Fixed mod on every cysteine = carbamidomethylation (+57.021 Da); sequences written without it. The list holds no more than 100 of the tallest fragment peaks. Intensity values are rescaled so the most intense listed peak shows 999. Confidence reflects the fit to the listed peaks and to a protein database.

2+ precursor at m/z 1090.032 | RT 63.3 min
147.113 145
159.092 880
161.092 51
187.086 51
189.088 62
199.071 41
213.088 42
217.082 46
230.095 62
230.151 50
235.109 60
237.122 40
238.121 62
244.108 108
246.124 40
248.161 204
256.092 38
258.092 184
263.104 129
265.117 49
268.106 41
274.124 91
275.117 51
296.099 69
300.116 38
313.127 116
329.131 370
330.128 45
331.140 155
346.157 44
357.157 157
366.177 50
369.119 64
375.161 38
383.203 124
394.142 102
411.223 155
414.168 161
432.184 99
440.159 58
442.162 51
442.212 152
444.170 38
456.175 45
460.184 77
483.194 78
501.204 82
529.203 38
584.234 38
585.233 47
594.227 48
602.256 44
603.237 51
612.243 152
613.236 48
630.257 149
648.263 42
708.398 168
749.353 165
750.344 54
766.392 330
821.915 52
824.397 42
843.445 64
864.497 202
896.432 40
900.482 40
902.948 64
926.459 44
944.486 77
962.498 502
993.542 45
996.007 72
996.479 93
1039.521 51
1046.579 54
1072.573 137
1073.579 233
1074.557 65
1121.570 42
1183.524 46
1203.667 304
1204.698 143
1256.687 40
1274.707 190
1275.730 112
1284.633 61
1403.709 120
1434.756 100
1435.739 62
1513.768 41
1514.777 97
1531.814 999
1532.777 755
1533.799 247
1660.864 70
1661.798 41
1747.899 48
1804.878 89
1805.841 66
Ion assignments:
147.11,y1 +K
248.16,y2 +T
411.22,y3 +Y
708.40,y6 +PSL
864.50,y7 +R
993.54,y8 +E
1203.67,y10 +LP
1274.71,y11 +A
1434.76,y12 +C
1531.81,y13 +P
766.39,y13++
1660.86,y14 +E
1747.90,y15 +S
1804.88,y16 +G
902.95,y16++
996.01,y17++ +W
1039.52,y18++ +S
189.09,b2 +TS
375.16,b3 +W
432.18,b4 +G
648.26,b6 +SE
230.15,y2-H2O
1072.57,y9-H2O
1073.58,y9-NH3
1256.69,y11-H2O
1513.77,y13-H2O
1514.78,y13-NH3
821.92,y14-H2O++
357.16,b3-H2O
501.20,b5-H2O
630.26,b6-H2O
161.09,a2
199.07,int SE-H2O
217.08,int SE
230.10,int PC-CO
237.12,int YT-CO
244.11,int WG
258.09,int PC
265.12,int YT
329.13,int PCA
331.14,int SWG
383.20,int PER
442.21,int PCAL
460.18,int WGSE
159.09,W immonium
Peptide: TSWGSEPCALPERPSLYTK (99%)
Mods: only the fixed ones
Backbone bonds with an ion: 15 of 18
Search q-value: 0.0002
Peptide ends: one end was not made by the enzyme
Order not fixed by the main ion series: L10-P11, P14-L16

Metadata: Organism: Homo sapiens. Protease for the digest: trypsin. Note that the instrument was Q Exactive HF.